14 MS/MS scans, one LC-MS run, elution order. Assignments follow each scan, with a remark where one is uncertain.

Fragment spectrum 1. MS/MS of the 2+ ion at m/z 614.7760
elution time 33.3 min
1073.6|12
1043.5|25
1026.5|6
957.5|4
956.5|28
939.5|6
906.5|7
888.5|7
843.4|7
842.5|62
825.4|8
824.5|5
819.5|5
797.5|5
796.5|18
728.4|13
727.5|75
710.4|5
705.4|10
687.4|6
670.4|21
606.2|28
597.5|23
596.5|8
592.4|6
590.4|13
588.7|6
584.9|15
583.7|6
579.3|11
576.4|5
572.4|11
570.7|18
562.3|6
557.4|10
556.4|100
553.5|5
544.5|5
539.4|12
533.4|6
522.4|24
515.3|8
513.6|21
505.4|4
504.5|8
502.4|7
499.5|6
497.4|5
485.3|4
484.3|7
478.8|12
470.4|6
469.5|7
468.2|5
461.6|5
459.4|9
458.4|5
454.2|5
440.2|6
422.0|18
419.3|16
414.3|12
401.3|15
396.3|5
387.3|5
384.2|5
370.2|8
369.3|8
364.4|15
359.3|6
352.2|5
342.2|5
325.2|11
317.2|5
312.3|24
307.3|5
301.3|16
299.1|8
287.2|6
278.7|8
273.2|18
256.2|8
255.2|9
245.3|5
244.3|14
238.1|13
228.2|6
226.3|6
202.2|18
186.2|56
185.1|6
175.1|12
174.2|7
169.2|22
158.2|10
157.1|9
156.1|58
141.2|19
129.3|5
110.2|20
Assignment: ANSNN(+0.98)GNPFRH
Confidence in the match: secure
Neutral mass: 1227.537 Da
Annotated peaks:
* 156.1 = y1
* 312.3 = y2
* 459.4 = y3
* 556.4 = y4
* 670.4 = y5
* 727.5 = y6
* 364.4 = y6(2+)
* 842.5 = y7
* 422.0 = y7(2+)
* 956.5 = y8
* 478.8 = y8(2+)
* 1043.5 = y9
* 522.4 = y9(2+)
* 579.3 = y10(2+)
* 186.2 = b2
* 273.2 = b3
* 387.3 = b4
* 502.4 = b5
* 1073.6 = b10
* 539.4 = y4-NH3
* 710.4 = y6-NH3
* 824.5 = y7-H2O
* 825.4 = y7-NH3
* 939.5 = y8-NH3
* 1026.5 = y9-NH3
* 169.2 = b2-NH3
* 255.2 = b3-H2O
* 369.3 = b4-H2O
* 484.3 = b5-H2O
* 158.2 = a2
* 359.3 = a4
* 110.2 = immonium H
* 557.4 = y4 isotope
* 728.4 = y6 isotope
* 843.4 = y7 isotope
* 957.5 = y8 isotope

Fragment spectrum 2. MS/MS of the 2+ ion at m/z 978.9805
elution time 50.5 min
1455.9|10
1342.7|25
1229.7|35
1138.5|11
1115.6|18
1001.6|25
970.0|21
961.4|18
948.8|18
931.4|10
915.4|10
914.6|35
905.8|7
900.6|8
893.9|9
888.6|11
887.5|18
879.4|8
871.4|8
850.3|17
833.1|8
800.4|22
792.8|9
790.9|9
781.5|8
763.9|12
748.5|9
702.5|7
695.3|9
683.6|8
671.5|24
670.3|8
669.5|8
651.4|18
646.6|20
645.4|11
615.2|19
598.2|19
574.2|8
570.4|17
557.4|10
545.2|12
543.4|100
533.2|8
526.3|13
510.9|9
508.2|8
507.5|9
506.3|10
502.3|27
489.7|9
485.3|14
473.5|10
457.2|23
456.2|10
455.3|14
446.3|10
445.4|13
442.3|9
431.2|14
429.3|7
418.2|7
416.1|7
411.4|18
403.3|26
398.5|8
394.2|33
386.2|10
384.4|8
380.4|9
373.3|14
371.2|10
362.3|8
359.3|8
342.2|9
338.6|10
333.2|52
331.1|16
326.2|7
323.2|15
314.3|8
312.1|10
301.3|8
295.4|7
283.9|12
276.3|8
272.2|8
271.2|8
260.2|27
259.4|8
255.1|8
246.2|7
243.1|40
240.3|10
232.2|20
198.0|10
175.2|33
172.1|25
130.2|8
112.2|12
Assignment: GNAC(+57.02)VLLNNNSEQPIGTR
Confidence in the match: uncertain
Other contenders: GNAC(+57.02)VILNNNSEQPIGTR (uncertain)
Neutral mass: 1955.946 Da
Annotated peaks (best match):
* 175.2 = y1
* 276.3 = y2
* 333.2 = y3
* 543.4 = y5
* 671.5 = y6
* 800.4 = y7
* 887.5 = y8
* 1001.6 = y9
* 1115.6 = y10
* 1229.7 = y11
* 1342.7 = y12
* 1455.9 = y13
* 172.1 = b2
* 243.1 = b3
* 403.3 = b4
* 502.3 = b5
* 615.2 = b6
* 429.3 = y4-NH3
* 526.3 = y5-NH3
* 386.2 = b4-NH3
* 485.3 = b5-NH3
* 598.2 = b6-NH3
* 970.0 = precursor-H2O(2+)
* 888.6 = y8 isotope

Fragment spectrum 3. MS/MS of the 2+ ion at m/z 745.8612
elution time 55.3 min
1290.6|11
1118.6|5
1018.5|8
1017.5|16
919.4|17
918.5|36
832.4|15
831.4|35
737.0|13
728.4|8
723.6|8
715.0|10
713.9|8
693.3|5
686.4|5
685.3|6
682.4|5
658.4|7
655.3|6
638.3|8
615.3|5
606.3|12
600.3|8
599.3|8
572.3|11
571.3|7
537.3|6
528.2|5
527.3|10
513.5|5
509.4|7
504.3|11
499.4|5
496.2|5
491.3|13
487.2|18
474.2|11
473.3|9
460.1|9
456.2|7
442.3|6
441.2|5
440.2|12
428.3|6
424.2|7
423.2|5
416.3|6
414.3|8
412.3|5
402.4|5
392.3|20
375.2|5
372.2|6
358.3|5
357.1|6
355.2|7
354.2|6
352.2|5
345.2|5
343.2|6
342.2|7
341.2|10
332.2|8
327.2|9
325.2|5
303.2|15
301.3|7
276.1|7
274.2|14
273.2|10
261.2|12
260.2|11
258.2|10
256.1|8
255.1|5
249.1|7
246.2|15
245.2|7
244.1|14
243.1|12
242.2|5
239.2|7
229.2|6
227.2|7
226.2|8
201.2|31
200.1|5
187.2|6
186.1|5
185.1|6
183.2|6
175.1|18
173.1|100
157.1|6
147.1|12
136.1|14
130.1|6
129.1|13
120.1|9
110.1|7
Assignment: SIGN(+0.98)TVSPQDVMNK
Confidence in the match: uncertain
Other contenders: SIGNTVSPQ(+0.98)DVMNK (uncertain)
Neutral mass: 1489.708 Da
Annotated peaks (best match):
* 147.1 = y1
* 261.2 = y2
* 392.3 = y3
* 491.3 = y4
* 606.3 = y5
* 831.4 = y7
* 416.3 = y7(2+)
* 918.5 = y8
* 1017.5 = y9
* 509.4 = y9(2+)
* 1118.6 = y10
* 1290.6 = y12
* 201.2 = b2
* 258.2 = b3
* 474.2 = b5
* 129.1 = y1-H2O
* 243.1 = y2-H2O
* 244.1 = y2-NH3
* 375.2 = y3-NH3
* 473.3 = y4-H2O
* 183.2 = b2-H2O
* 355.2 = b4-H2O
* 456.2 = b5-H2O
* 173.1 = a2
* 345.2 = a4
* 737.0 = precursor-H2O(2+)
* 832.4 = y7 isotope
* 919.4 = y8 isotope
* 1018.5 = y9 isotope

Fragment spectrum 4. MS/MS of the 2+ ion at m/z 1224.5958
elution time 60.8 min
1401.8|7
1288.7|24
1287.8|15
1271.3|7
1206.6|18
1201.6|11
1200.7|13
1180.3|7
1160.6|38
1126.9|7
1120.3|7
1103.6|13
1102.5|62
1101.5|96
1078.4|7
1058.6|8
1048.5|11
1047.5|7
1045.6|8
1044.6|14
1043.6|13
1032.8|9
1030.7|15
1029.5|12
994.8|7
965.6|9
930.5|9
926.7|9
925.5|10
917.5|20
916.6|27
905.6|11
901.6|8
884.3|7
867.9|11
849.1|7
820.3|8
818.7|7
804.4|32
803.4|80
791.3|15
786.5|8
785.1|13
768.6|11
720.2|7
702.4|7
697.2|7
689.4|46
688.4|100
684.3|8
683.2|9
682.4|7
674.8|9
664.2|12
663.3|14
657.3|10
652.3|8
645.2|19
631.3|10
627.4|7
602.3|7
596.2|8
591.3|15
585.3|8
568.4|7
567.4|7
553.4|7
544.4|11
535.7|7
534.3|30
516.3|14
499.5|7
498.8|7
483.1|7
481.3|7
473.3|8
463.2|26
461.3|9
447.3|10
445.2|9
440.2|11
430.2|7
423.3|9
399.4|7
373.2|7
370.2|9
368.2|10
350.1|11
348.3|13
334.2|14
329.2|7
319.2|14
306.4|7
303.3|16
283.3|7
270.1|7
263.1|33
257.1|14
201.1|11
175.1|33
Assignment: TVM(+15.99)DAEQQQLSVGQIN(+0.98)GSQLQR as its M+1 isotope
Confidence in the match: probable
Neutral mass: 2447.177 Da (M+1 peak)
Annotated peaks:
* 175.1 = y1
* 303.3 = y2
* 544.4 = y4
* 631.3 = y5
* 688.4 = y6
* 803.4 = y7
* 916.6 = y8
* 1044.6 = y9
* 1101.5 = y10
* 1200.7 = y11
* 1287.8 = y12
* 201.1 = b2
* 348.3 = b3
* 463.2 = b4
* 534.3 = b5
* 663.3 = b6
* 791.3 = b7
* 1047.5 = b9
* 1160.6 = b10
* 786.5 = y7-NH3
* 445.2 = b4-H2O
* 516.3 = b5-H2O
* 645.2 = b6-H2O
* 1029.5 = b9-H2O
* 689.4 = y6 isotope
* 804.4 = y7 isotope
* 917.5 = y8 isotope
* 1045.6 = y9 isotope
* 1102.5 = y10 isotope
* 1201.6 = y11 isotope

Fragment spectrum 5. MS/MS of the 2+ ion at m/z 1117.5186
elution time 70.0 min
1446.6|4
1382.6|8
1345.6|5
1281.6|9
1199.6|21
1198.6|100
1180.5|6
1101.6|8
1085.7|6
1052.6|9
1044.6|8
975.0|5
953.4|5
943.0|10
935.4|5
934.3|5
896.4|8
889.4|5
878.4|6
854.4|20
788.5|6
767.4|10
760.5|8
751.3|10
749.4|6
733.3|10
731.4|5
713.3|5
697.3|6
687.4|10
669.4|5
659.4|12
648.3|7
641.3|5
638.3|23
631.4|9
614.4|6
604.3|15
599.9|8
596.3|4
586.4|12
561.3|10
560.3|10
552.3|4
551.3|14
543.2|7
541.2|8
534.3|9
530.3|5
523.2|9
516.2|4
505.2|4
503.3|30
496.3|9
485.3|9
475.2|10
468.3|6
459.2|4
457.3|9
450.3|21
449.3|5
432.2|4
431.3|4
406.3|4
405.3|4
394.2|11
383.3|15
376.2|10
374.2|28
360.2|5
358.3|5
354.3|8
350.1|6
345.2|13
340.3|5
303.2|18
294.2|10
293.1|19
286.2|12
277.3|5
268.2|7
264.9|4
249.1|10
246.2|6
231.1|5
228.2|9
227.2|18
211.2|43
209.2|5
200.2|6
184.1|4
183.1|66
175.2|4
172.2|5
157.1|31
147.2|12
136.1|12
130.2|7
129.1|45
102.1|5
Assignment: GVEPIYETM(+15.99)PGW(+3.99)SESTFGVK
Confidence in the match: probable
Neutral mass: 2233.023 Da
Annotated peaks:
* 147.2 = y1
* 246.2 = y2
* 303.2 = y3
* 450.3 = y4
* 551.3 = y5
* 638.3 = y6
* 767.4 = y7
* 854.4 = y8
* 1044.6 = y9
* 1101.6 = y10
* 1198.6 = y11
* 599.9 = y11(2+)
* 1345.6 = y12
* 1446.6 = y13
* 975.0 = y17(2+)
* 157.1 = b2
* 286.2 = b3
* 383.3 = b4
* 496.3 = b5
* 659.4 = b6
* 889.4 = b8
* 432.2 = y4-H2O
* 534.3 = y5-NH3
* 749.4 = y7-H2O
* 1180.5 = y11-H2O
* 268.2 = b3-H2O
* 641.3 = b6-H2O
* 129.1 = a2
* 468.3 = a5
* 631.4 = a6
* 760.5 = a7
* 136.1 = immonium Y
* 552.3 = y5 isotope
* 1199.6 = y11 isotope

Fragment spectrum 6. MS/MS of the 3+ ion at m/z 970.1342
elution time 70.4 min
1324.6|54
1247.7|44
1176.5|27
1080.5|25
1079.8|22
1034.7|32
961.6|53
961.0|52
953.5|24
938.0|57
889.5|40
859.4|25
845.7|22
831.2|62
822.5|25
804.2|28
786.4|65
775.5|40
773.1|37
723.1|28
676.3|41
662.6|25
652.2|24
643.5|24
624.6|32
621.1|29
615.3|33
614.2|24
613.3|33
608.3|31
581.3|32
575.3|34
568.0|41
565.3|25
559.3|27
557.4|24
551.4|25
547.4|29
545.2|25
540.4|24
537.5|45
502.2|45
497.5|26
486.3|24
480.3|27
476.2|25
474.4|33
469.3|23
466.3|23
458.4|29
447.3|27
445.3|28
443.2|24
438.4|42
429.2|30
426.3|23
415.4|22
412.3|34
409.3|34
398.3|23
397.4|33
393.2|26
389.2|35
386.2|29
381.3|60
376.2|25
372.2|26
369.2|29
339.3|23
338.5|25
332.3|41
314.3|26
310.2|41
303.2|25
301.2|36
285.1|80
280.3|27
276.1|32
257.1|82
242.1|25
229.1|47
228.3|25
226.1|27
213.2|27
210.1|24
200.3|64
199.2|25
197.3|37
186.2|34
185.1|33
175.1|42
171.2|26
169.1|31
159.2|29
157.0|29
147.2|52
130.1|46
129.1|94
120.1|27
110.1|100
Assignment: HFNNYVNSEAIAGKDPALDAQAEASFK as its M+1 isotope
Confidence in the match: secure
Neutral mass: 2907.381 Da (M+1 peak)
Annotated peaks:
* 147.2 = y1
* 381.3 = y3
* 581.3 = y5
* 426.3 = y8(2+)
* 1247.7 = y12
* 624.6 = y12(2+)
* 285.1 = b2
* 200.3 = b3(2+)
* 676.3 = b5
* 775.5 = b6
* 889.5 = b7
* 445.3 = b7(2+)
* 1176.5 = b10
* 831.2 = b15(2+)
* 257.1 = b4(2+) or a2
* 540.4 = y10(2+) or y16(3+)
* 110.1 = immonium H
* 120.1 = immonium F

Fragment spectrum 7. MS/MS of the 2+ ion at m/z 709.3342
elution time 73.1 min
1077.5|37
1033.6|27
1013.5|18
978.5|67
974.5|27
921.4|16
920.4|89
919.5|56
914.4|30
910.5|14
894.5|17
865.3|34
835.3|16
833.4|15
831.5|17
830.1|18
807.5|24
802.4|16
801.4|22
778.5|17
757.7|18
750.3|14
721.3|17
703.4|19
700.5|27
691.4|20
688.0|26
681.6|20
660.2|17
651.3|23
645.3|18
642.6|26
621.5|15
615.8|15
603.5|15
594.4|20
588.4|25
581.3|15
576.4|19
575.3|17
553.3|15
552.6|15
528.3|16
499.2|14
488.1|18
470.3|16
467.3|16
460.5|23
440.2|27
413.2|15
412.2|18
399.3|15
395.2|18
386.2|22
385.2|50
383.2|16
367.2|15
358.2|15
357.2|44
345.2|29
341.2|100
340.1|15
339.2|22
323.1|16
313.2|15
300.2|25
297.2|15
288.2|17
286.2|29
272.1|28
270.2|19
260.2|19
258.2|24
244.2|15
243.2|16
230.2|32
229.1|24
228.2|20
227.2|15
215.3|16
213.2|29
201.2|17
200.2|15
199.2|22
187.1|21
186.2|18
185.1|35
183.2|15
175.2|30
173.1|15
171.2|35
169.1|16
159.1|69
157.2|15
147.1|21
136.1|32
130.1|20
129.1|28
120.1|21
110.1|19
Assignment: (+26.02)-DAQVLDELM(+15.99)GER
Confidence in the match: probable
Neutral mass: 1416.654 Da
Annotated peaks:
* 175.2 = y1
* 621.5 = y5
* 750.3 = y6
* 865.3 = y7
* 978.5 = y8
* 1077.5 = y9
* 213.2 = b2
* 341.2 = b3
* 440.2 = b4
* 553.3 = b5
* 910.5 = b8
* 157.2 = y1-H2O
* 286.2 = y2-H2O
* 323.1 = b3-H2O
* 651.3 = b6-NH3
* 185.1 = a2
* 313.2 = a3
* 412.2 = a4
* 700.5 = precursor-H2O(2+)

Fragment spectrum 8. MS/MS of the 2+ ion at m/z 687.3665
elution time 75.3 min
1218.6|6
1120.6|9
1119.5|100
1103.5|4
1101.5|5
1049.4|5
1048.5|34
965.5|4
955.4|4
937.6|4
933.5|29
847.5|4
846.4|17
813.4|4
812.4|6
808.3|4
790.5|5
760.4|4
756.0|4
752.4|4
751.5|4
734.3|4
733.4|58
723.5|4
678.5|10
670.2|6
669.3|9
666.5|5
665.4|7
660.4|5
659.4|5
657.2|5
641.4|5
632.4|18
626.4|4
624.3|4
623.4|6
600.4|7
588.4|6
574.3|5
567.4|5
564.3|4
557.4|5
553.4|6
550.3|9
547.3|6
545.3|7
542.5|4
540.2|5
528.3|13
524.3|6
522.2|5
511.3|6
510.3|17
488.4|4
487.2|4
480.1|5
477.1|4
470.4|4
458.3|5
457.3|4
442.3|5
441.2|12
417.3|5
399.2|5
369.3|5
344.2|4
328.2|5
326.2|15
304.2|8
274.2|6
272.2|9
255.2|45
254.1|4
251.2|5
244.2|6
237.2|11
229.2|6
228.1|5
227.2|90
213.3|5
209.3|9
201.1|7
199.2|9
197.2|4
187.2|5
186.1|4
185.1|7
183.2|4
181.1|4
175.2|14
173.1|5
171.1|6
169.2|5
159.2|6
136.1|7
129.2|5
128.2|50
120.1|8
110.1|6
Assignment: (+42.01)-LVADSITSQLER
Confidence in the match: favoured
Neutral mass: 1372.718 Da
Annotated peaks:
* 175.2 = y1
* 304.2 = y2
* 417.3 = y3
* 545.3 = y4
* 632.4 = y5
* 733.4 = y6
* 846.4 = y7
* 933.5 = y8
* 1048.5 = y9
* 1119.5 = y10
* 1218.6 = y11
* 255.2 = b2
* 326.2 = b3
* 441.2 = b4
* 528.3 = b5
* 641.4 = b6
* 399.2 = y3-H2O
* 1101.5 = y10-H2O
* 237.2 = b2-H2O
* 510.3 = b5-H2O
* 623.4 = b6-H2O
* 128.2 = a1
* 227.2 = a2
* 678.5 = precursor-H2O(2+)
* 442.3 = b4 isotope
* 511.3 = b5-H2O isotope
* 734.3 = y6 isotope
* 847.5 = y7 isotope
* 1049.4 = y9 isotope
* 1120.6 = y10 isotope

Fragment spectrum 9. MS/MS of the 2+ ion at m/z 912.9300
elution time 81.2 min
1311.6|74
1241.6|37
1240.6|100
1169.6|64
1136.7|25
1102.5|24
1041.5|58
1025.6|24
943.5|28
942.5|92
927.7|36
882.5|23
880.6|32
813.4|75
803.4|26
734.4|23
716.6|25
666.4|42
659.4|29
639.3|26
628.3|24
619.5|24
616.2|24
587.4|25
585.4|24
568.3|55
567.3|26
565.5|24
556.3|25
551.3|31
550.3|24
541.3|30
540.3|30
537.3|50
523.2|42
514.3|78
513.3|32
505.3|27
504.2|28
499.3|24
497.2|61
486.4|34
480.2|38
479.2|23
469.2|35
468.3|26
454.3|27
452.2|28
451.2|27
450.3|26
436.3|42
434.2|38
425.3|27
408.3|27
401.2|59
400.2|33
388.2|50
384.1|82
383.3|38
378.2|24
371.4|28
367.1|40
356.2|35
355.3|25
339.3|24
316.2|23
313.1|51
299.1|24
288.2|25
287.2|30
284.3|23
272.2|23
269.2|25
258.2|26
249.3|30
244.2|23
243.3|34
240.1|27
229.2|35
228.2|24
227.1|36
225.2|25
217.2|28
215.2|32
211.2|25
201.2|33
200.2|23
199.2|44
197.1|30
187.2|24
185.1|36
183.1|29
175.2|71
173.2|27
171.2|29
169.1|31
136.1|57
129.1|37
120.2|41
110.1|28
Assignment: N(+0.98)GNNLAAQVEFETFNR
Confidence in the match: probable
Neutral mass: 1823.845 Da
Annotated peaks:
* 175.2 = y1
* 436.3 = y3
* 537.3 = y4
* 666.4 = y5
* 813.4 = y6
* 942.5 = y7
* 1041.5 = y8
* 1169.6 = y9
* 1240.6 = y10
* 1311.6 = y11
* 173.2 = b2
* 287.2 = b3
* 401.2 = b4
* 514.3 = b5
* 269.2 = b3-H2O
* 384.1 = b4-NH3
* 497.2 = b5-NH3
* 567.3 = b6-H2O
* 568.3 = b6-NH3
* 639.3 = b7-NH3
* 628.3 = a7
* 585.4 = b6 or y9(2+)
* 120.2 = immonium F
* 943.5 = y7 isotope
* 1241.6 = y10 isotope

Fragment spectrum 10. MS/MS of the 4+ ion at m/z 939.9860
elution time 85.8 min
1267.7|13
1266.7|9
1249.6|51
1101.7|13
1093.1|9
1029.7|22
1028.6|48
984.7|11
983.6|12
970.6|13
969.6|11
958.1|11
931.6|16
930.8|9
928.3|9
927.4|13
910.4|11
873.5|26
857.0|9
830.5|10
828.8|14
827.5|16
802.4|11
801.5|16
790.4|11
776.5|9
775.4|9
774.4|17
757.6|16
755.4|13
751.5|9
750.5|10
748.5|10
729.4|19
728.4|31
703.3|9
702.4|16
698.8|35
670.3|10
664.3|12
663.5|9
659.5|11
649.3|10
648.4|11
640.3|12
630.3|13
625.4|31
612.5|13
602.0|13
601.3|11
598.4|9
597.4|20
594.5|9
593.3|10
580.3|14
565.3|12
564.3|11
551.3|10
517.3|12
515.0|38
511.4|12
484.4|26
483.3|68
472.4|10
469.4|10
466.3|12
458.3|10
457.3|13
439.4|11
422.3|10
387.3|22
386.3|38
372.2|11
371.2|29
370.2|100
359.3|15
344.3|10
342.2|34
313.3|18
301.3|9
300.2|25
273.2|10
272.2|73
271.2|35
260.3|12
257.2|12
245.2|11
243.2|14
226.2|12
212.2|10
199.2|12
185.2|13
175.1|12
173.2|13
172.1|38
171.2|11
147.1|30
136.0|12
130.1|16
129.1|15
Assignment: GNVIN(+0.98)LSLGFSHPVDHQLPAGITAEC(+57.02)PTQTEIVLK
Confidence in the match: uncertain
Other contenders: GNVINLSLGFSHPVDHQ(+0.98)LPAGITAEC(+57.02)PTQTEIVLK (outside chance); GN(+0.98)VINLSLGFSHPVDHQLPAGITAEC(+57.02)PTQTEIVLK (outside chance)
Neutral mass: 3755.915 Da
Annotated peaks (best match):
* 147.1 = y1
* 260.3 = y2
* 359.3 = y3
* 472.4 = y4
* 601.3 = y5
* 702.4 = y6
* 830.5 = y7
* 931.6 = y8
* 1028.6 = y9
* 515.0 = y9(2+)
* 172.1 = b2
* 271.2 = b3
* 776.5 = b15(2+)
* 129.1 = y1-H2O
* 342.2 = y3-NH3
* 243.2 = a3 or y2-NH3
* 703.3 = y6 isotope
* 1029.7 = y9 isotope

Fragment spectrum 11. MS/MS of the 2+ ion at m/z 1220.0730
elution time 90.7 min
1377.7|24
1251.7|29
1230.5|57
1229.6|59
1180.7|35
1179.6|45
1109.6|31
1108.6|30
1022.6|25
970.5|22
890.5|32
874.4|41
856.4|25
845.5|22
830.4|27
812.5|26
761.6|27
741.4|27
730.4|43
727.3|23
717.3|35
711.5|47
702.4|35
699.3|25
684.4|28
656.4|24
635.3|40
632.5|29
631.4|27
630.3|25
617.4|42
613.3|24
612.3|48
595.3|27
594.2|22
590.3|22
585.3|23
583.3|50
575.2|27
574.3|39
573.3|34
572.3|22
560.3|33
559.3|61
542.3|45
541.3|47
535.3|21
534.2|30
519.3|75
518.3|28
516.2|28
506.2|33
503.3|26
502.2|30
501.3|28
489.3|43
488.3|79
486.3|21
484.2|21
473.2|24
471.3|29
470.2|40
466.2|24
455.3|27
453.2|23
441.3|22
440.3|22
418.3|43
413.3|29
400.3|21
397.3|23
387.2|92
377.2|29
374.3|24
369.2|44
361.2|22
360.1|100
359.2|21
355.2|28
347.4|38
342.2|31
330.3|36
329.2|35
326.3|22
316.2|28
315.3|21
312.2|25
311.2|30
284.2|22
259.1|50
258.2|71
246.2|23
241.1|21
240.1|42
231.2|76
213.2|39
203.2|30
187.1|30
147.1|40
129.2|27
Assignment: TEEQAAALEETAASM(+15.99)EQ(+0.98)LTATVK
Confidence in the match: probable
Neutral mass: 2438.131 Da
Annotated peaks:
* 147.1 = y1
* 246.2 = y2
* 347.4 = y3
* 418.3 = y4
* 519.3 = y5
* 632.5 = y6
* 761.6 = y7
* 890.5 = y8
* 231.2 = b2
* 360.1 = b3
* 488.3 = b4
* 559.3 = b5
* 630.3 = b6
* 129.2 = y1-H2O
* 400.3 = y4-H2O
* 501.3 = y5-H2O
* 213.2 = b2-H2O
* 342.2 = b3-H2O
* 470.2 = b4-H2O
* 541.3 = b5-H2O
* 612.3 = b6-H2O
* 203.2 = a2
* 684.4 = y13(2+) or b7-NH3
* 361.2 = b3 isotope

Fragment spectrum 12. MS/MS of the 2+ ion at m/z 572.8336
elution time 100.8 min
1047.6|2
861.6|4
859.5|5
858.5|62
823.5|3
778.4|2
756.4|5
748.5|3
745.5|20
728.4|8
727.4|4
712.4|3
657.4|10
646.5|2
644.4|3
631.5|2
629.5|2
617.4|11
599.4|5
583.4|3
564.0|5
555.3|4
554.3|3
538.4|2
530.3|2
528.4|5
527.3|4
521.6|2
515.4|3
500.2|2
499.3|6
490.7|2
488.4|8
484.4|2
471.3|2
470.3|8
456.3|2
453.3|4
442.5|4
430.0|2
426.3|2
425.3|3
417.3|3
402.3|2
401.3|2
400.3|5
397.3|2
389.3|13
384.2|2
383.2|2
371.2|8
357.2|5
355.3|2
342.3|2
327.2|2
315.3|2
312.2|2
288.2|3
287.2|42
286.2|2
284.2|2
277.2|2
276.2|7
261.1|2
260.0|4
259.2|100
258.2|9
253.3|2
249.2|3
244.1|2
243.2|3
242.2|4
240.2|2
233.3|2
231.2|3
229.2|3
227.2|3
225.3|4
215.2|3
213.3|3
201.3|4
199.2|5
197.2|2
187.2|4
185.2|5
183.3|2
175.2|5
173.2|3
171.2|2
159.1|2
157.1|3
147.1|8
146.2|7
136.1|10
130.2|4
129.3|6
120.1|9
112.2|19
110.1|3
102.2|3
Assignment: (+26.02)-FLLQEVLEK
Confidence in the match: probable
Neutral mass: 1143.653 Da
Annotated peaks:
* 147.1 = y1
* 276.2 = y2
* 389.3 = y3
* 488.4 = y4
* 617.4 = y5
* 745.5 = y6
* 858.5 = y7
* 287.2 = b2
* 400.3 = b3
* 528.4 = b4
* 657.4 = b5
* 756.4 = b6
* 258.2 = y2-H2O
* 371.2 = y3-H2O
* 470.3 = y4-H2O
* 599.4 = y5-H2O
* 728.4 = y6-NH3
* 146.2 = a1
* 259.2 = a2
* 120.1 = immonium F
* 859.5 = y7 isotope

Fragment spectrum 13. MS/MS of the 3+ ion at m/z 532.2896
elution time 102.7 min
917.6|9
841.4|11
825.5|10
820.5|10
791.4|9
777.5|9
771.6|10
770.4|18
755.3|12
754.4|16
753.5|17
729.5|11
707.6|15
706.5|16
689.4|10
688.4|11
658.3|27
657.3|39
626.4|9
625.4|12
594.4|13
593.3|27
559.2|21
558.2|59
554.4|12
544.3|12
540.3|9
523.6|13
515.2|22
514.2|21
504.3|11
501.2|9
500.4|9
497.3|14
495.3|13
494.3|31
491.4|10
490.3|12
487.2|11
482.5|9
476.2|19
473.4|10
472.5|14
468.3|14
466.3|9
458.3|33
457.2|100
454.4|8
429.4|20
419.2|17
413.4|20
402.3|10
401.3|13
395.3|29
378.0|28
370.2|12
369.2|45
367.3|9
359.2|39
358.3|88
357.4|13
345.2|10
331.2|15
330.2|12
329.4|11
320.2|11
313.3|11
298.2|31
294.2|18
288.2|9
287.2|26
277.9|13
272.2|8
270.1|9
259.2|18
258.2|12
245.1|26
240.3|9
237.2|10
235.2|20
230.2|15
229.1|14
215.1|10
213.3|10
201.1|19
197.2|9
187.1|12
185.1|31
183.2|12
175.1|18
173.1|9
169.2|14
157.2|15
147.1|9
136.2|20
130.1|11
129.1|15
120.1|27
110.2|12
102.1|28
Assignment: (+26.02)-FLAVPAEALVYTM(+15.99)K
Confidence in the match: probable
Neutral mass: 1593.847 Da
Annotated peaks:
* 147.1 = y1
* 294.2 = y2
* 558.2 = y4
* 657.3 = y5
* 770.4 = y6
* 841.4 = y7
* 287.2 = b2
* 358.3 = b3
* 457.2 = b4
* 554.4 = b5
* 625.4 = b6
* 378.0 = b7(2+)
* 825.5 = b8
* 413.4 = b8(2+)
* 129.1 = y1-H2O
* 540.3 = y4-H2O
* 259.2 = a2
* 330.2 = a3
* 120.1 = immonium F
* 458.3 = b4 isotope
* 559.2 = y4 isotope

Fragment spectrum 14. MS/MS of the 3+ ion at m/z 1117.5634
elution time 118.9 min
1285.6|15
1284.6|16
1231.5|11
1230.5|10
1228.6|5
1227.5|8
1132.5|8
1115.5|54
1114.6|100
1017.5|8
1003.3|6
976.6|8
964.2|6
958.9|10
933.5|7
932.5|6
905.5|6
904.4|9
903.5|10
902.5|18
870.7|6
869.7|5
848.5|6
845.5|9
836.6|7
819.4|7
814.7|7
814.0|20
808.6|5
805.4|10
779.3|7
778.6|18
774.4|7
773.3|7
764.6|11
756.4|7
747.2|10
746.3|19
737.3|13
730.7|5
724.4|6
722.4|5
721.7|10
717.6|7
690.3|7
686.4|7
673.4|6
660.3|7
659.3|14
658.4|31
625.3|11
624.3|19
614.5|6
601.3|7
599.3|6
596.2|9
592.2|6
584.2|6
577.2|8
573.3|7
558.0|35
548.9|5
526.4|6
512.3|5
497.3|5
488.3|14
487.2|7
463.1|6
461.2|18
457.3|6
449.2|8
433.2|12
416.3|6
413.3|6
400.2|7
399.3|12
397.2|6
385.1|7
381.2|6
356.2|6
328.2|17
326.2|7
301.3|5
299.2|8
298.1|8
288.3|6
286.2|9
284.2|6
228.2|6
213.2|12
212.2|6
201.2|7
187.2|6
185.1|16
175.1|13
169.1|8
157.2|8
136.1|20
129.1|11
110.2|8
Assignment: no peptide assigned
Neutral mass: 3349.668 Da

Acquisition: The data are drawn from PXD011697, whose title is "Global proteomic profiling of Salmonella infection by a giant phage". The sample: organism: Salmonella enterica serovar Typhimurium; material: cells; medium: M9CA medium with glucose. Digestion enzyme: trypsin. The peptides were measured on Orbitrap Fusion Lumos. Expect fragment mass errors of up to 0.5 m/z.